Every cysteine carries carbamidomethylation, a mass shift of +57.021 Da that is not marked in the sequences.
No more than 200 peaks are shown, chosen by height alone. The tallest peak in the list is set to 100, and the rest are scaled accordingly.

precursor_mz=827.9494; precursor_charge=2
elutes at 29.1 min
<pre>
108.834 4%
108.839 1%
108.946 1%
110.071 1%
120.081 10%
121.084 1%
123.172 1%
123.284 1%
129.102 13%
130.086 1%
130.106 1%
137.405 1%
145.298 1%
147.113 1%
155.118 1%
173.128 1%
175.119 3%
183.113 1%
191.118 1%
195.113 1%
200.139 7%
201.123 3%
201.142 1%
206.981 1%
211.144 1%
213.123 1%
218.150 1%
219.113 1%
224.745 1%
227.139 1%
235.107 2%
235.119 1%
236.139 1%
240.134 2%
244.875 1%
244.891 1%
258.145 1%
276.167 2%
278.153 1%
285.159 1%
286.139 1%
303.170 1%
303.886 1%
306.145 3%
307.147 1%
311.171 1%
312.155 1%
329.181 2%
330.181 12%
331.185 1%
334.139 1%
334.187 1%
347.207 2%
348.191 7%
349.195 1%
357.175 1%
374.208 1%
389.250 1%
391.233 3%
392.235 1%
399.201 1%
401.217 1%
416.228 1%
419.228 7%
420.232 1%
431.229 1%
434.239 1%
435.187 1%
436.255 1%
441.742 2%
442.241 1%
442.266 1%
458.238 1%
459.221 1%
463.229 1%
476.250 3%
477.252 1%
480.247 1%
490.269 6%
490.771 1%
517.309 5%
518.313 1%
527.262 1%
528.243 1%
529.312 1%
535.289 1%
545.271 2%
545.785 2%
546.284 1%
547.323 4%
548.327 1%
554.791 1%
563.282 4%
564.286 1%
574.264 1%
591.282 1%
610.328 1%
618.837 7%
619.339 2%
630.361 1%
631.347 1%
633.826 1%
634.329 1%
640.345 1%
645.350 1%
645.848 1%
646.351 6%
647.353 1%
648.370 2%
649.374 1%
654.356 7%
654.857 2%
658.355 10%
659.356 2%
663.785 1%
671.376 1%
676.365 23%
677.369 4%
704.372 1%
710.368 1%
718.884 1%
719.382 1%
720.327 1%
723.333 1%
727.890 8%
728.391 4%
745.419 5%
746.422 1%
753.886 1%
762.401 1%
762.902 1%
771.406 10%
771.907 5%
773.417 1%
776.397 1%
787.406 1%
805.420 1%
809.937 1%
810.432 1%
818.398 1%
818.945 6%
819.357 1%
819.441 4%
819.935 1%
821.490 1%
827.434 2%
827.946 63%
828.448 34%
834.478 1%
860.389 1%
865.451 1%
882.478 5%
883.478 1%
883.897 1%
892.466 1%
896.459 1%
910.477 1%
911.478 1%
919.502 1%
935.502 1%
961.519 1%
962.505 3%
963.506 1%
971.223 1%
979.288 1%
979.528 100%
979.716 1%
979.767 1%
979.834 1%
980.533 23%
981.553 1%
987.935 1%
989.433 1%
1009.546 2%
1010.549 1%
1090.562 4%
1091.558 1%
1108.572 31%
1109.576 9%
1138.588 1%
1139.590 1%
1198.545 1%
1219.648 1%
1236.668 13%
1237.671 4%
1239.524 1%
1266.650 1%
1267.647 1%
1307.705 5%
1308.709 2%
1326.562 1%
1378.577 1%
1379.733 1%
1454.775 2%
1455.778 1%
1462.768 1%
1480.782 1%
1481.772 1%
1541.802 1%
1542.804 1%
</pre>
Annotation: 110.071 = imm. H | 120.081 = imm. F | 121.084 = imm. F M+1 | 173.128 = a2 | 175.119 = y1 | 183.113 = b2-H2O | 191.118 = int(FA-CO) | 200.139 = int(AK) | 201.123 = b2 | 201.142 = int(AK) M+1 | 219.113 = int(FA) | 235.107 = int(SF) | 235.119 = int(PH) | 240.134 = int(KE-H2O) | 258.145 = int(KE) | 276.167 = y2 | 306.145 = int(SFA) | 307.147 = int(SFA) M+1 | 311.171 = int(AKE-H2O) | 329.181 = int(AKE) | 330.181 = b3-H2O | 331.185 = b3-H2O M+1 | 334.187 = int(PHV) | 347.207 = int(FAK) | 348.191 = b3 | 349.195 = b3 M+1 | 357.175 = int(VEQ) | 389.250 = y3 | 391.233 = a4 | 392.235 = a4 M+1 | 401.217 = b4-H2O | 419.228 = b4 | 420.232 = b4 M+1 | 434.239 = int(SFAK) | 441.742 = y7²⁺ | 442.241 = y7²⁺ M+1 | 463.229 = int(EPHV) | 476.250 = int(FAKE) | 477.252 = int(FAKE) M+1 | 490.269 = y8²⁺ | 490.771 = y8²⁺ M+1 | 517.309 = y4 | 518.313 = y4 M+1 | 529.312 = b5-H2O | 545.785 = y9-H2O²⁺ | 546.284 = y9-H2O²⁺ M+1 | 547.323 = b5 | 548.327 = b5 M+1 | 554.791 = y9²⁺ | 610.328 = y10-NH3²⁺ | 618.837 = y10²⁺ | 619.339 = y10²⁺ M+1 | 633.826 = b11²⁺ | 634.329 = b11²⁺ M+1 | 645.350 = y11-H2O²⁺ | 645.848 = y11-H2O²⁺ M+1 | 646.351 = y5 | 647.353 = y5 M+1 | 648.370 = a6 | 649.374 = a6 M+1 | 654.356 = y11²⁺ | 654.857 = y11²⁺ M+1 | 658.355 = b6-H2O | 659.356 = b6-H2O M+1 | 676.365 = b6 | 677.369 = b6 M+1 | 704.372 = int(PHVEQI) | 718.884 = y12-H2O²⁺ | 719.382 = y12-H2O²⁺ M+1 | 727.890 = y12²⁺ | 728.391 = y12²⁺ M+1 | 745.419 = y6 | 746.422 = y6 M+1 | 762.401 = y13-H2O²⁺ | 762.902 = y13-H2O²⁺ M+1 | 771.406 = y13²⁺ | 771.907 = y13²⁺ M+1 | 773.417 = b7 | 818.945 = precursor-H2O²⁺ | 819.441 = precursor-H2O²⁺ M+1 | 819.935 = precursor-H2O²⁺ M+2 | 827.946 = precursor²⁺ | 828.448 = precursor²⁺ M+1 | 865.451 = y7-NH3 | 882.478 = y7 | 883.478 = y7 M+1 | 892.466 = b8-H2O | 910.477 = b8 | 911.478 = b8 M+1 | 961.519 = y8-H2O | 962.505 = y8-NH3 | 963.506 = y8-NH3 M+1 | 979.528 = y8 | 981.553 = a9 | 1009.546 = b9 | 1010.549 = b9 M+1 | 1090.562 = y9-H2O | 1091.558 = y9-H2O M+1 | 1108.572 = y9 | 1109.576 = y9 M+1 | 1138.588 = b10 | 1139.590 = b10 M+1 | 1219.648 = y10-NH3 | 1236.668 = y10 | 1237.671 = y10 M+1 | 1266.650 = b11 | 1267.647 = b11 M+1 | 1307.705 = y11 | 1308.709 = y11 M+1 | 1379.733 = b12 | 1454.775 = y12 | 1455.778 = y12 M+1 | 1462.768 = b13-H2O | 1480.782 = b13 | 1541.802 = y13 | 1542.804 = y13 M+1
Putative peptide: ISFAKEPHVEQITR
ID confidence: high, 99%
Other contenders: none found
PTMs: none
Formula: C74H119N21O22
Calculated monoisotopic mass: 1653.8839 Da
Cleavages seen: 13 of 13
Protein: Peroxynitrite isomerase THAP4 (THAP4, Q8WY91)
Species: Homo sapiens

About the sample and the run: The sample is from Homo sapiens. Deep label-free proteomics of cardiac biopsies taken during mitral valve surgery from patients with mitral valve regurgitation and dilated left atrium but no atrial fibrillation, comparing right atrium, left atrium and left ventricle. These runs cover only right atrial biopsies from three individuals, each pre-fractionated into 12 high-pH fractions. Sample conditions: material: right atrium biopsy; clinical group: mitral valve regurgitation; fraction: 2. Digestion protease: trypsin. Peptides were fragmented with HCD and the spectra were recorded on Q Exactive.